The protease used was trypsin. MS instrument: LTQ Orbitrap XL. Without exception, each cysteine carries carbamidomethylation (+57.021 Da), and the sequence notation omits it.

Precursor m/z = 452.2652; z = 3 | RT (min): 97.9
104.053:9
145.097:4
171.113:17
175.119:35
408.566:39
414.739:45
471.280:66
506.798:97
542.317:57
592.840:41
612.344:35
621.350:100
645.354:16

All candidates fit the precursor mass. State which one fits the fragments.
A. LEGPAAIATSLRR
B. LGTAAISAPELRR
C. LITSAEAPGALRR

The peptide is LGTAAISAPELRR (B). Matched fragment ions of the b and y series: 2 for A, 8 for B and 2 for C.

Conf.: 0.99
Labelled peaks: b2 (171.113); y1 (175.119); y7++ (414.739); y8++ (471.280); y9++ (506.798); y10++ (542.317); y11++ (592.840); y12-H2O++ (612.344); y12++ (621.350)